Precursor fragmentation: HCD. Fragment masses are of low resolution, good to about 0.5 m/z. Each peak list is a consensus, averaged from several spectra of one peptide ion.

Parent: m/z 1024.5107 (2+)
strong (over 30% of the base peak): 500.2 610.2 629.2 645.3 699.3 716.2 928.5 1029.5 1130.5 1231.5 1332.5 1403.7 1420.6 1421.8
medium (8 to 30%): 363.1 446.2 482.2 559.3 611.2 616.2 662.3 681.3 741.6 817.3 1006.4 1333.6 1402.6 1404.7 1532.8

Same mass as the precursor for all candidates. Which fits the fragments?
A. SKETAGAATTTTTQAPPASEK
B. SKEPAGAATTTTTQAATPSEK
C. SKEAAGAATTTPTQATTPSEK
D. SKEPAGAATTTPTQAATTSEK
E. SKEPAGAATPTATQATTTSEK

The answer is A.

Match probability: 0.99
Identified fragments:
363.1: y3
699.3: y7
928.5: y9
1029.5: y10
1130.5: y11
1231.5: y12
616.2: y12++
1332.5: y13
1403.7: y14
446.2: b4
645.3: b7
716.2: b8
817.3: b9
1420.6: b15
610.2: y6-H2O
681.3: y7-H2O
500.2: b5-NH3
1402.6: b15-H2O
611.2: y6-H2O 13C
1333.6: y13 13C
1404.7: y14 13C
1421.8: b15 13C